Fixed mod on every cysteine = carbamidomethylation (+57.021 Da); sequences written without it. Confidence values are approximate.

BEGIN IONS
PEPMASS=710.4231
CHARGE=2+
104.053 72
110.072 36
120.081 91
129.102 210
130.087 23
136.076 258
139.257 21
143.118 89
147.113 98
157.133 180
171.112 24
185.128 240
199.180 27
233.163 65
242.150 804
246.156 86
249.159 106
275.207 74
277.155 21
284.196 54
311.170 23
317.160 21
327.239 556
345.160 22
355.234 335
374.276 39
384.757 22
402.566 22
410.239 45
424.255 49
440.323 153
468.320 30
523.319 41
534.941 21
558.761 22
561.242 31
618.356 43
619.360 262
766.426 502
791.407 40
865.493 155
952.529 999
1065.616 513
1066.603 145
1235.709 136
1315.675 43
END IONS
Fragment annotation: 147.113 (y1 +K); 275.207 (y2 +K); 374.276 (y3 +V); 619.360 (y6 +GGM); 766.426 (y7 +F); 865.493 (y8 +V); 952.529 (y9 +S); 1065.616 (y10 +L); 1235.709 (y12 +GL); 618.356 (y12^2); 185.128 (b2 +LA); 242.150 (b3 +G); 355.234 (b4 +L); 468.320 (b5 +L); 129.102 (y1-H2O); 130.087 (y1-NH3); 157.133 (a2); 327.239 (a4); 440.323 (a5); 143.118 (internal GL-CO); 171.112 (internal GL); 284.196 (internal GLL); 345.160 (internal GGMV); 104.053 (immonium M); 120.081 (immonium F)
Peptide: LAGLLSVFGGMVKK [near certain, 99%]
Modifications: none
Molecular formula: C66H114N16O16S
Mass error: -0.2 ppm
Protein match: Putative polyketide cyclase/dehydrase (NVIE_011330, A0A060HFH4)
Taxon: Nitrososphaera viennensis
Neutral mass: 1418.832 Da
Order taken from the database: L1-A2, G9-M11

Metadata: This sample is of Nitrososphaera viennensis EN76 origin. For digestion, trypsin was used. Measurements were performed with Q Exactive Plus as the instrument. Fragment peaks have been charge-reduced to 1+ wherever their charge could be determined.